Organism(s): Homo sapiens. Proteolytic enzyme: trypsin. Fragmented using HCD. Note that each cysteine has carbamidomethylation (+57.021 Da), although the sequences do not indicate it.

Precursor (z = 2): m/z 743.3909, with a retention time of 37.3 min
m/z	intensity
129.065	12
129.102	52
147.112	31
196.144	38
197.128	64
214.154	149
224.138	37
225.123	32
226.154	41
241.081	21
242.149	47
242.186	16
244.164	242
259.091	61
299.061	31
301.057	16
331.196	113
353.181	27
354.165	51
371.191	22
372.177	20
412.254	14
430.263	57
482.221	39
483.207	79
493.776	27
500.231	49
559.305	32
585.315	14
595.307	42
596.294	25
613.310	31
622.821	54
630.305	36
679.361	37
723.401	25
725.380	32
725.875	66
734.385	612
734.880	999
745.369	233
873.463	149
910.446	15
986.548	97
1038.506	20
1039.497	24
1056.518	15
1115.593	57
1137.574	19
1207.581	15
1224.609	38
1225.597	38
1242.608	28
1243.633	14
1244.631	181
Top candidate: QIEELKGQ(+0.98)EVSPK (near certain, 99%)
Modifications: deamidation on Q8 | Calculated monoisotopic mass: 1484.7722 Da | Measured neutral mass: 1484.767 Da | Order not fixed by the main ion series: G7-Q8
Peak annotations:
129.102	y1-H2O
147.112	y1
214.154	a2
224.138	b2-H2O
225.123	b2-NH3
226.154	y2-H2O
241.081	internal EE-H2O
242.149	b2
242.186	internal LK
244.164	y2
259.091	internal EE
331.196	y3
353.181	b3-H2O
354.165	b3-NH3
371.191	b3
372.177	internal IEE
412.254	y4-H2O
430.263	y4
482.221	b4-H2O
483.207	b4-NH3
493.776	y9^2
500.231	b4
559.305	y5
595.307	b5-H2O
596.294	b5-NH3
613.310	b5
622.821	y11^2
679.361	y12^2
723.401	b6-H2O
734.385	parent-H2O^2
734.880	parent-NH3^2
745.369	y7
873.463	y8
910.446	b8-NH3
986.548	y9
1038.506	b9-H2O
1039.497	b9-NH3
1056.518	b9
1115.593	y10
1137.574	b10-H2O
1224.609	b11-H2O
1225.597	b11-NH3
1242.608	b11
1244.631	y11